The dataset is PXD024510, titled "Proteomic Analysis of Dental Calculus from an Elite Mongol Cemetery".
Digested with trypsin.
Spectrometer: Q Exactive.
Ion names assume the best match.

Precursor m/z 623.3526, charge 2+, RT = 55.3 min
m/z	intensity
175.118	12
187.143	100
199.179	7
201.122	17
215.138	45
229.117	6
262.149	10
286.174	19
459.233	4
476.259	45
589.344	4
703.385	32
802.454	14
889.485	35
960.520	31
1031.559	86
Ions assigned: y(1) +R at 175.118, y(4) +PGF at 476.259, y(5) +I at 589.344, y(6) +N at 703.385, y(7) +V at 802.454, y(8) +S at 889.485, y(9) +A at 960.520, y(10) +A at 1031.559, b(2) +TI at 215.138, b(3) +A at 286.174, y(4)-17 at 459.233, a(2) at 187.143
Best match: TIAASVNIPGFR
Reliability: near certain, 99%
Competing matches: none close
Mods: none | Calculated monoisotopic mass: 1244.6877 Da | Intensity explained: 91% | Bonds covered: 8 of 11 | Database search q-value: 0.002 | Neutral mass: 1244.691 Da | Residues whose order the peaks leave open: T1-I2, P9-F11